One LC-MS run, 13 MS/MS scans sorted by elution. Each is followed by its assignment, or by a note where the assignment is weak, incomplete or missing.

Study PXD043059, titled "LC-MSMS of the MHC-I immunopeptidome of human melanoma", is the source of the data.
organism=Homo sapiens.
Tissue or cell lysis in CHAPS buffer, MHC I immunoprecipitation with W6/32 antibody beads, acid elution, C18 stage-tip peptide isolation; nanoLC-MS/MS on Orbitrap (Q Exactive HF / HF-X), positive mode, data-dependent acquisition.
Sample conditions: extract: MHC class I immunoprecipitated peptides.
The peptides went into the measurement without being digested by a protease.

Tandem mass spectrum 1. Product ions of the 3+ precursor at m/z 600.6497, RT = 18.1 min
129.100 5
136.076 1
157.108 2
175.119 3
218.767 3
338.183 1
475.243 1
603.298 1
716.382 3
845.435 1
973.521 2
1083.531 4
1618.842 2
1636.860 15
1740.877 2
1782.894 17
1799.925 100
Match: RQQEREKELQHRY
Est. probability: 0.90
Alternative assignments: none in contention
Peak labels: 338.183 (y_2), 475.243 (y_3), 603.298 (y_4), 716.382 (y_5), 845.435 (y_6), 973.521 (y_7), 1618.842 (b_12), 1799.925 (parent), 136.076 (immonium Y)

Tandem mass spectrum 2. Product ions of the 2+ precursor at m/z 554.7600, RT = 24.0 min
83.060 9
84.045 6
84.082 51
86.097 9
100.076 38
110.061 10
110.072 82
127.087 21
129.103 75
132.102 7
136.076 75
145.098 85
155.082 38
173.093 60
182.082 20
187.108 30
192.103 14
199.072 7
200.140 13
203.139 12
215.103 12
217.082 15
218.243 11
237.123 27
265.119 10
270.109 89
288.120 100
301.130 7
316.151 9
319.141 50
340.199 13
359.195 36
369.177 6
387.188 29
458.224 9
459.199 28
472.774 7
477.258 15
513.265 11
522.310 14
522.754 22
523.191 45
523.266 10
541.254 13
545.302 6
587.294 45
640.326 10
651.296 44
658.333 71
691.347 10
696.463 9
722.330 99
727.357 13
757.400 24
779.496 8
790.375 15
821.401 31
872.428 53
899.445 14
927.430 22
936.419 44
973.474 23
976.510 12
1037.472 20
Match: ATDVAKGM(+15.99)HY
Est. probability: 0.99
Alternative assignments: none in contention
Peak labels: 182.082 (y_1), 319.141 (y_2), 523.191 (y_4), 651.296 (y_5), 722.330 (y_6), 821.401 (y_7), 936.419 (y_8), 1037.472 (y_9), 173.093 (b_2), 288.120 (b_3), 387.188 (b_4), 458.224 (b_5), 790.375 (b_8), 927.430 (b_9), 301.130 (y_2-H2O), 459.199 (y_4-CH4SO), 587.294 (y_5-CH4SO), 658.333 (y_6-CH4SO), 757.400 (y_7-CH4SO), 872.428 (y_8-CH4SO), 973.474 (y_9-CH4SO), 155.082 (b_2-H2O), 270.109 (b_3-H2O), 369.177 (b_4-H2O), 145.098 (a_2), 359.195 (a_4), 899.445 (a_9), 187.108 (int DV-CO), 199.072 (int TD-H2O), 200.140 (int AK), 215.103 (int DV), 217.082 (int TD), 316.151 (int TDV), 84.082 (immonium K-NH3), 110.072 (immonium H), 136.076 (immonium Y)

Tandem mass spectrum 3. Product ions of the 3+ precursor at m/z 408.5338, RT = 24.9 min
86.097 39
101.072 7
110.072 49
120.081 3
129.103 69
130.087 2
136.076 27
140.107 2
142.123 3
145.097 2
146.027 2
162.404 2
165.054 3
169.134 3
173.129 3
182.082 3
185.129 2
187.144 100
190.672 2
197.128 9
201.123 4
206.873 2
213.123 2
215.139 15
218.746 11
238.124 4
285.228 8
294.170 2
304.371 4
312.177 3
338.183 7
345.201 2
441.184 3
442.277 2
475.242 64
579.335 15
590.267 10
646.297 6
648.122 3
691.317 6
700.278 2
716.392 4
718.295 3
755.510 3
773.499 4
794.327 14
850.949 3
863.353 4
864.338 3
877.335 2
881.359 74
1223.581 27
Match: KTISCTDHRY
Est. probability: 0.99
Alternative assignments: none in contention
Peak labels: 182.082 (y_1), 338.183 (y_2), 475.242 (y_3), 238.124 (y_3²⁺), 590.267 (y_4), 691.317 (y_5), 794.327 (y_6), 881.359 (y_7), 441.184 (y_7²⁺), 863.353 (y_7-H2O), 864.338 (y_7-NH3), 213.123 (b_2-NH3), 1223.581 (parent), 173.129 (int IS-CO), 187.144 (int TI-CO), 197.128 (int TI-H2O), 201.123 (int IS), 215.139 (int TI), 294.170 (int HR), 86.097 (immonium L/I), 110.072 (immonium H), 136.076 (immonium Y)

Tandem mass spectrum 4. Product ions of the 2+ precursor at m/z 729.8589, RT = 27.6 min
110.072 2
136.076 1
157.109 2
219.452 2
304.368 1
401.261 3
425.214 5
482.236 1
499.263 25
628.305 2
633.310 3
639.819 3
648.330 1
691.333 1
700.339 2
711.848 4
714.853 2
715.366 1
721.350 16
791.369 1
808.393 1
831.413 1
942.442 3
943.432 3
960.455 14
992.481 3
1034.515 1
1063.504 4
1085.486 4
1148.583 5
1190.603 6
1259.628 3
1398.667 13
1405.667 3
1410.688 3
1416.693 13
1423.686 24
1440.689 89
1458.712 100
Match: RVQDEYSRRSY
Est. probability: 0.99
Alternative assignments: none in contention
Peak labels: 425.214 (y_3), 831.413 (y_6), 960.455 (y_7), 499.263 (b_4), 628.305 (b_5), 791.369 (b_6), 1190.603 (b_9), 942.442 (y_7-H2O), 943.432 (y_7-NH3), 482.236 (b_4-NH3), 1259.628 (b_10-H2O), 721.350 (parent-NH3²⁺), 1458.712 (parent), 136.076 (immonium Y)

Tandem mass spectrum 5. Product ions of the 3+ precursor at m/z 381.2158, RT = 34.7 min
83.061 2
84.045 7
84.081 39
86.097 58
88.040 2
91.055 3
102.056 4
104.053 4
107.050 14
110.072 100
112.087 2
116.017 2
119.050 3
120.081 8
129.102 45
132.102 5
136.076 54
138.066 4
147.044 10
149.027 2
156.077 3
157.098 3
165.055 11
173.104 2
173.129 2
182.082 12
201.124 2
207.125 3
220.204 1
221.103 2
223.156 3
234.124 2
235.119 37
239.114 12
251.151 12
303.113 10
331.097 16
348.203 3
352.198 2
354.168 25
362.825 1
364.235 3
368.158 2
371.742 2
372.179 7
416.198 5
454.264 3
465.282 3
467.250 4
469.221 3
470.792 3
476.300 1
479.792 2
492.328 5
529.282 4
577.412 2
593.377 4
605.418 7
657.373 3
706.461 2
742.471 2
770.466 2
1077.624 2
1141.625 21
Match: HPHLKILHM(+15.99)
Est. probability: 0.99
Alternative assignments: none in contention
Peak labels: 303.113 (y_2), 416.198 (y_3), 529.282 (y_4), 657.373 (y_5), 770.466 (y_6), 454.264 (y_7²⁺), 235.119 (b_2), 372.179 (b_3), 102.056 (y_1-CH4SO), 239.114 (y_2-CH4SO), 352.198 (y_3-CH4SO), 465.282 (y_4-CH4SO), 593.377 (y_5-CH4SO), 706.461 (y_6-CH4SO), 354.168 (b_3-H2O), 467.250 (b_4-H2O), 479.792 (b_8-H2O²⁺), 207.125 (a_2), 223.156 (int HL-CO), 251.151 (int HL), 348.203 (int PHL), 364.235 (int ILH), 476.300 (int PHLK), 492.328 (int HLKI), 84.081 (immonium K-NH3), 86.097 (immonium L/I), 104.053 (immonium M), 110.072 (immonium H)

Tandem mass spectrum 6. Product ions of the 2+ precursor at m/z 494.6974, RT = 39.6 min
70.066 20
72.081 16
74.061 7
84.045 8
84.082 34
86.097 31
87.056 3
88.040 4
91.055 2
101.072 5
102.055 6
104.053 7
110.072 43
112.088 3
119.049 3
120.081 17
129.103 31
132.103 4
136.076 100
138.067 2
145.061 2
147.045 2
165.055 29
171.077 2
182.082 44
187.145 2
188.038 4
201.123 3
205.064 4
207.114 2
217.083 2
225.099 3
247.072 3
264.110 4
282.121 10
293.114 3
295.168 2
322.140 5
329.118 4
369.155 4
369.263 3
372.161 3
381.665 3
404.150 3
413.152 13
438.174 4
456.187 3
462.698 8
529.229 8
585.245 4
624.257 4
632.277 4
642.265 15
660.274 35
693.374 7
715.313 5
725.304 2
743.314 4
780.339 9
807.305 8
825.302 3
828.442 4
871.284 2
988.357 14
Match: SGHSSFGM(+15.99)Y
Est. probability: 0.99
Alternative assignments: none in contention
Peak labels: 182.082 (y_1), 329.118 (y_2), 145.061 (b_2), 282.121 (b_3), 369.155 (b_4), 456.187 (b_5), 660.274 (b_7), 807.305 (b_8), 404.150 (b_8²⁺), 322.140 (y_3-CH4SO), 780.339 (y_7-CH4SO), 264.110 (b_3-H2O), 438.174 (b_5-H2O), 585.245 (b_6-H2O), 642.265 (b_7-H2O), 743.314 (b_8-CH4SO), 632.277 (a_7), 462.698 (parent-CH4SO²⁺), 205.064 (int GM(+15.99)), 225.099 (int HS), 104.053 (immonium M), 110.072 (immonium H), 120.081 (immonium F), 136.076 (immonium Y)

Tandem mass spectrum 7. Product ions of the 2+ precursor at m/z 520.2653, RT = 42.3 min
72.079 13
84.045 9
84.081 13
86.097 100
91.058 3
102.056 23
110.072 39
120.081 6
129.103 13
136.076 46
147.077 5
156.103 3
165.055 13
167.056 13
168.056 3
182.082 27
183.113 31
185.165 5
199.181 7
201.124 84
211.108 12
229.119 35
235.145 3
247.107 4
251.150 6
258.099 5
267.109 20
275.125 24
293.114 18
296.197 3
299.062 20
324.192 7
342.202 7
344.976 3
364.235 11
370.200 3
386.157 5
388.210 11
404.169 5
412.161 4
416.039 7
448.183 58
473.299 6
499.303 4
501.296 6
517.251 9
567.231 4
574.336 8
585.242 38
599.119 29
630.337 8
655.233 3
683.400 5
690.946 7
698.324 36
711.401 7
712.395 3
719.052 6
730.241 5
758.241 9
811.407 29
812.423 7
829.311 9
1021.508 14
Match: EVILHHEY
Est. probability: 0.99
Alternative assignments: none in contention
Peak labels: 182.082 (y_1), 448.183 (y_3), 585.242 (y_4), 698.324 (y_5), 811.407 (y_6), 229.119 (b_2), 342.202 (b_3), 293.114 (y_2-H2O), 567.231 (y_4-H2O), 211.108 (b_2-H2O), 324.192 (b_3-H2O), 574.336 (b_5-H2O), 711.401 (b_6-H2O), 102.056 (a_1), 201.124 (a_2), 251.150 (int LH), 267.109 (int HE), 275.125 (int HH), 364.235 (int ILH), 386.157 (int HHE-H2O), 388.210 (int LHH), 404.169 (int HHE), 501.296 (int ILHH), 517.251 (int LHHE), 72.079 (immonium V), 84.045 (immonium E-H2O), 86.097 (immonium L/I), 110.072 (immonium H), 136.076 (immonium Y)

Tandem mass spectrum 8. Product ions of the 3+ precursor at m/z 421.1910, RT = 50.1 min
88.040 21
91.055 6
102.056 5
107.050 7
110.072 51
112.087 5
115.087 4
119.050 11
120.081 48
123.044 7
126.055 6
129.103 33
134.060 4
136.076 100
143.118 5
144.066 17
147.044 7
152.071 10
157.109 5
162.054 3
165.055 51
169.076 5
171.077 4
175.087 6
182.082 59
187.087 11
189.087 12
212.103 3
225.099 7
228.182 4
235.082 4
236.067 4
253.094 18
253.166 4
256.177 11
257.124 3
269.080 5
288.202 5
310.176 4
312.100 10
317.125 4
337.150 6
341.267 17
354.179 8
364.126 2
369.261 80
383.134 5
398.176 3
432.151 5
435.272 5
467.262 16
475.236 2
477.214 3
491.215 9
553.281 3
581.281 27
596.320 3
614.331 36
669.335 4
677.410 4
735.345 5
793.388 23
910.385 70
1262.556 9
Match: SSTSQSTSQSVY
Est. probability: 0.55
Alternative assignments: none in contention
Peak labels: 182.082 (y_1), 491.215 (b_5), 136.076 (immonium Y)

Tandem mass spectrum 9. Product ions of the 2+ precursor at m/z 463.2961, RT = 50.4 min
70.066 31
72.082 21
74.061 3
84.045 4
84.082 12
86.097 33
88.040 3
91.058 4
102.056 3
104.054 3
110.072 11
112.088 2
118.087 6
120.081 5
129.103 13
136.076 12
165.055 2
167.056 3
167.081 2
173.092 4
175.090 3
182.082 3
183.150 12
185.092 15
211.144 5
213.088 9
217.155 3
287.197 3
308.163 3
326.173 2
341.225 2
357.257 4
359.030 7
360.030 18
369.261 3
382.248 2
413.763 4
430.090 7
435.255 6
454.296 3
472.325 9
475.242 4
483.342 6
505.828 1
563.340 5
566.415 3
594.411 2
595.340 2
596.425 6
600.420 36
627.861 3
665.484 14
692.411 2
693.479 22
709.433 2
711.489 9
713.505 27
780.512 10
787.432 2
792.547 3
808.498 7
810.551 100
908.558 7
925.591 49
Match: DPLKRVVV
Est. probability: 0.99
Alternative assignments: none in contention
Peak labels: 118.087 (y_1), 217.155 (y_2), 472.325 (y_4), 600.420 (y_5), 713.505 (y_6), 357.257 (y_6²⁺), 810.551 (y_7), 213.088 (b_2), 326.173 (b_3), 709.433 (b_6), 808.498 (b_7), 308.163 (b_3-H2O), 692.411 (b_6-NH3), 88.040 (a_1), 185.092 (a_2), 780.512 (a_7), 454.296 (parent-H2O²⁺), 925.591 (parent), 183.150 (int PL-CO), 211.144 (int PL), 483.342 (int KRVV), 594.411 (int PLKRV), 693.479 (int PLKRVV), 70.066 (immonium P), 72.082 (immonium V), 84.082 (immonium K-NH3), 86.097 (immonium L/I), 112.088 (immonium R-NH3)

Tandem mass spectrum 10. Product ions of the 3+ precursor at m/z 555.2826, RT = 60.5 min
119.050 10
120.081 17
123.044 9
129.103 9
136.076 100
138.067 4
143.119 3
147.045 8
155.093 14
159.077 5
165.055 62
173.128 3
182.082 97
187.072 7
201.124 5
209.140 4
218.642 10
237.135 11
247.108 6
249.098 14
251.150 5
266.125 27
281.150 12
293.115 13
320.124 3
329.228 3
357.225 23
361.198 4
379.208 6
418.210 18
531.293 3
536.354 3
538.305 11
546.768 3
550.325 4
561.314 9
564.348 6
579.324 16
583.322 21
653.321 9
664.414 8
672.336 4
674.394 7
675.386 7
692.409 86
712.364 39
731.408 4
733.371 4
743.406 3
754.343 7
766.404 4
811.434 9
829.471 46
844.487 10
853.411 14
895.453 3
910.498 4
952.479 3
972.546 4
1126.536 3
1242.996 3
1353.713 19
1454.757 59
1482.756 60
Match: RSLPEEVVRETGEY
Est. probability: 0.99
Alternative assignments: none in contention
Peak labels: 182.082 (y_1), 754.343 (y_6), 853.411 (y_7), 952.479 (y_8), 357.225 (b_3), 583.322 (b_5), 712.364 (b_6), 811.434 (b_7), 910.498 (b_8), 1353.713 (b_12), 1482.756 (b_13), 293.115 (y_2-H2O), 733.371 (b_13-NH3²⁺), 329.228 (a_3), 1454.757 (a_13), 159.077 (int TG), 173.128 (int SL-CO), 187.072 (int GE), 201.124 (int SL), 136.076 (immonium Y)
Looks chimeric with: HQITVLHVY, 2+, precursor 555.31. Ions: 266.125 (b_2), 281.150 (y_2), 379.208 (b_3), 418.210 (y_3), 531.293 (y_4), 579.324 (b_5), 692.409 (b_6), 731.408 (y_6), 829.471 (b_7)

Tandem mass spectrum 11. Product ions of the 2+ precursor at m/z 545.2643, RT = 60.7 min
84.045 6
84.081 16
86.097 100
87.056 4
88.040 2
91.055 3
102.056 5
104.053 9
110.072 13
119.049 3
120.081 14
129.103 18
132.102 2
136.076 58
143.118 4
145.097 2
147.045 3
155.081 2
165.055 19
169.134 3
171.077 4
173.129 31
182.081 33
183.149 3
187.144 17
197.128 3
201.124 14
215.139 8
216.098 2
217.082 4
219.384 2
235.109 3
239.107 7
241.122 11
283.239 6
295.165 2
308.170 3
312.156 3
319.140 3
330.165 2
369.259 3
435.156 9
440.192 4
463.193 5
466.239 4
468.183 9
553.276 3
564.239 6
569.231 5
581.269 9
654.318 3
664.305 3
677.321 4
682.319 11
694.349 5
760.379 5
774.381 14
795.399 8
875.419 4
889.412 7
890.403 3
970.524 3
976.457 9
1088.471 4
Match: SIDPLTGSHY
Est. probability: 0.99
Alternative assignments: none in contention
Peak labels: 182.081 (y_1), 319.140 (y_2), 463.193 (y_4), 564.239 (y_5), 677.321 (y_6), 774.381 (y_7), 889.412 (y_8), 201.124 (b_2), 330.165 (y_6-H2O²⁺), 173.129 (a_2), 187.144 (int LT-CO), 197.128 (int LT-H2O), 215.139 (int LT), 86.097 (immonium L/I), 88.040 (immonium D), 110.072 (immonium H), 136.076 (immonium Y)

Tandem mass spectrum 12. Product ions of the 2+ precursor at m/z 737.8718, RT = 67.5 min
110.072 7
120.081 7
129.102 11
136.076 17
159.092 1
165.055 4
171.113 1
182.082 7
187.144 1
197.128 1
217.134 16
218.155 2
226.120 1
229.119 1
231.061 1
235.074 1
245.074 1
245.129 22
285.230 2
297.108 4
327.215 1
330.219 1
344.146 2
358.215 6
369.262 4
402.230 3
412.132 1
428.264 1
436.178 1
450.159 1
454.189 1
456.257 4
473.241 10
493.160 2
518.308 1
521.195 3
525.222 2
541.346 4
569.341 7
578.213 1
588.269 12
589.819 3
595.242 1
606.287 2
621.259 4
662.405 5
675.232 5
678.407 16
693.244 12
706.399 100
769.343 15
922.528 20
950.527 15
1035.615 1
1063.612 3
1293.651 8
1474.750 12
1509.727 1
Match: AVREIHPFIDDY
Est. probability: 0.99
Alternative assignments: none in contention
Peak labels: 182.082 (y_1), 297.108 (y_2), 412.132 (y_3), 525.222 (y_4), 769.343 (y_6), 171.113 (b_2), 327.215 (b_3), 456.257 (b_4), 569.341 (b_5), 706.399 (b_6), 402.230 (b_7²⁺), 950.527 (b_8), 1063.612 (b_9), 589.819 (b_10²⁺), 1293.651 (b_11), 428.264 (a_4), 541.346 (a_5), 678.407 (a_6), 922.528 (a_8), 1035.615 (a_9), 217.134 (int PF-CO), 229.119 (int ID), 231.061 (int DD), 245.129 (int PF), 344.146 (int IDD), 358.215 (int PFI), 473.241 (int PFID), 588.269 (int PFIDD), 110.072 (immonium H), 120.081 (immonium F), 136.076 (immonium Y)

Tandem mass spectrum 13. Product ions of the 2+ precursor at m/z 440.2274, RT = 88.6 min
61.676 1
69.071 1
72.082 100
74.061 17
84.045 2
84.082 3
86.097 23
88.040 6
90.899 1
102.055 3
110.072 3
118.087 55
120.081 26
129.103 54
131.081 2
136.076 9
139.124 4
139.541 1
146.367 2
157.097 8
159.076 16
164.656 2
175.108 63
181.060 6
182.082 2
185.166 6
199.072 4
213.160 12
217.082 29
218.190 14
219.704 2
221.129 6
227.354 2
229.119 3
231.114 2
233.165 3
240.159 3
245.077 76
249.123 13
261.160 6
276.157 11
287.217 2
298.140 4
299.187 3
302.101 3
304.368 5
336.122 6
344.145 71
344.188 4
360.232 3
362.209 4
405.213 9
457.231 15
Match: DEVLFTGV
Est. probability: 0.99
Alternative assignments: none in contention
Peak labels: 118.087 (y_1), 175.108 (y_2), 276.157 (y_3), 245.077 (b_2), 344.145 (b_3), 457.231 (b_4), 157.097 (y_2-H2O), 405.213 (y_4-H2O), 88.040 (a_1), 217.082 (a_2), 131.081 (int TG-CO), 159.076 (int TG), 185.166 (int VL-CO), 213.160 (int VL), 221.129 (int FT-CO), 229.119 (int EV), 231.114 (int FT-H2O), 233.165 (int LF-CO), 249.123 (int FT), 261.160 (int LF), 360.232 (int VLF), 362.209 (int LFT), 72.082 (immonium V), 74.061 (immonium T), 84.045 (immonium E-H2O), 86.097 (immonium L/I), 102.055 (immonium E), 120.081 (immonium F)